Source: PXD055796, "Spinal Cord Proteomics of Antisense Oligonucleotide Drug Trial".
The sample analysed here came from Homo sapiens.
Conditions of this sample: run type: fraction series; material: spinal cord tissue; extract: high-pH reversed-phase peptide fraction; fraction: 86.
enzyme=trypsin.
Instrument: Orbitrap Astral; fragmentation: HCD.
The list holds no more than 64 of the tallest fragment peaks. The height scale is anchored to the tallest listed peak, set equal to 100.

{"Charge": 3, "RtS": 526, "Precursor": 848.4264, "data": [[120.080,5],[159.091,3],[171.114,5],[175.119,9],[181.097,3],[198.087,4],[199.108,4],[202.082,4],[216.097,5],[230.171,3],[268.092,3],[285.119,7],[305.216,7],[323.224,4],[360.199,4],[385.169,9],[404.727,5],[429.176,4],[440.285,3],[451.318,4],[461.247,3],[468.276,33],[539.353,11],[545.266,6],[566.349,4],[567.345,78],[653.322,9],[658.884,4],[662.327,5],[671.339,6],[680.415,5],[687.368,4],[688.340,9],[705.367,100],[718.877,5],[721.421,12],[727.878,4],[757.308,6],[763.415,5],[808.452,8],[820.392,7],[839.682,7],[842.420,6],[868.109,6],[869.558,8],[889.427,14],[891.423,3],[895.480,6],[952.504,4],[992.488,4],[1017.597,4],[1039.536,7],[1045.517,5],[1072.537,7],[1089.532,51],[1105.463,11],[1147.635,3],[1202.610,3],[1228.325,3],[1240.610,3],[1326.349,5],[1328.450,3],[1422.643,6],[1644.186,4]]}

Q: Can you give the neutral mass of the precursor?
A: Subtract 1.00728 from the m/z and multiply the result by 3: 2542.257 Da.

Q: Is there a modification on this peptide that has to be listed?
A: Yes. Modification entry: a TMTpro tag on the N-terminus.

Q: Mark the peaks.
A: 175.12 y(1); 360.20 y(4); 461.25 y(5); 705.37 y(7); 820.39 y(8); 891.42 y(9); 992.49 y(10); 1089.53 y(11); 545.27 y(11)^2; 1202.61 y(12); 468.28 b(1); 567.35 b(2); 721.42 b(4); 808.45 b(5); 895.48 b(6); 952.50 b(7); 1039.54 b(8); 1240.61 b(10); 688.34 y(7)-NH3; 440.29 a(1); 539.35 a(2); 842.42 precursor-H2O^3; 171.11 internal PT-CO; 181.10 internal PT-H2O; 198.09 internal NT-H2O; 199.11 internal PT; 202.08 internal SN; 216.10 internal NT; 385.17 internal PTAD; 120.08 imm(F); 305.22 cleaved tag

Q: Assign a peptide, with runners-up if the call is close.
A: (tmtpro)-YVPGSSGSSNTLPTADPFTGAGR
Conf.: firm, 99%
Alternatives: none found

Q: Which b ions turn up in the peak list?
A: b1, b2, b4, b5, b6, b7, b8 and b10.

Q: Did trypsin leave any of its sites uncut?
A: Zero missed sites.

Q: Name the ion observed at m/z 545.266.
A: m/z 545.266: y(11)^2, the last 11 residues (PTADPFTGAGR), charge 2+.